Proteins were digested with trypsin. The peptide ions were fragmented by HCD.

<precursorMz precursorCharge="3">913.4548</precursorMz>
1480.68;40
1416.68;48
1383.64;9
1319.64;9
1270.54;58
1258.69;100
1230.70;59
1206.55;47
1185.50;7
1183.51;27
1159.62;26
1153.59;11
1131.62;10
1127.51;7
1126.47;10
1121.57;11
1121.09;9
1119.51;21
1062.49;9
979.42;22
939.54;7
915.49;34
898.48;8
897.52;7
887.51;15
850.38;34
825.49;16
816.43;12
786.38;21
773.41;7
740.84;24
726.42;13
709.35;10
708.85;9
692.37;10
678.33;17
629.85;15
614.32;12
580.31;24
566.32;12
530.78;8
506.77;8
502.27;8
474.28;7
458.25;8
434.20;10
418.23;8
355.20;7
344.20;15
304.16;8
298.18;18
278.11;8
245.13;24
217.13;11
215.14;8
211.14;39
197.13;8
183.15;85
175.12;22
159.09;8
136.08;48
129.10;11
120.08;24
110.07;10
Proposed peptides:
- VGYNPDK(+42.05)VPFVPISGFEGDNM(+15.99)IER (0.85)
- other (0.15)
Modifications: trimethylation on K7 and oxidation on M21; Formula: C124H188N30O38S; Calculated monoisotopic mass: 2737.3422 Da; Mass error: +0.2 ppm; Intensity explained: 86%; Backbone bonds with an ion: 15 of 23; Observed mass: 2737.343 Da; Order not shown by the fragments: V1-N4, P5-K7, G18-D19, N20-I22
Peak assignments:
1480.68;40 [y13]
1416.68;48 [y13-CH4SO]
1383.64;9 [y12]
1319.64;9 [none]
1270.54;58 [y11]
1258.69;100 [b11]
1230.70;59 [a11]
1206.55;47 [y11-CH4SO]
1185.50;7 [none]
1183.51;27 [y10]
1159.62;26 [b10]
1153.59;11 [none]
1131.62;10 [a10]
1127.51;7 [none]
1126.47;10 [y9]
1121.57;11 [none]
1121.09;9 [none]
1119.51;21 [y10-CH4SO]
1062.49;9 [y9-CH4SO]
979.42;22 [y8]
939.54;7 [none]
915.49;34 [b8]
898.48;8 [b8-NH3]
897.52;7 [none]
887.51;15 [none]
850.38;34 [y7]
825.49;16 [none]
816.43;12 [b7]
786.38;21 [y7-CH4SO]
773.41;7 [none]
740.84;24 [y13^2+]
726.42;13 [int(PDK(+42.05)VPF)]
709.35;10 [y13-CH4SO^2+ isotope]
708.85;9 [y13-CH4SO^2+]
692.37;10 [none]
678.33;17 [y5]
629.85;15 [b11^2+]
614.32;12 [y5-CH4SO]
580.31;24 [b10^2+]
566.32;12 [none]
530.78;8 [none]
506.77;8 [b9^2+]
502.27;8 [int(PISGF)]
474.28;7 [none]
458.25;8 [b8^2+]
434.20;10 [b4]
418.23;8 [none]
355.20;7 [int(PISG)]
344.20;15 [int(VPF)]
304.16;8 [y2]
298.18;18 [int(PIS)]
278.11;8 [int(YN)]
245.13;24 [int(PF)]
217.13;11 [int(PF-CO)]
215.14;8 [none]
211.14;39 [int(PI)]
197.13;8 [int(VP)]
183.15;85 [int(PI-CO)]
175.12;22 [y1]
159.09;8 [none]
136.08;48 [Y immonium]
129.10;11 [a2]
120.08;24 [F immonium]
110.07;10 [none]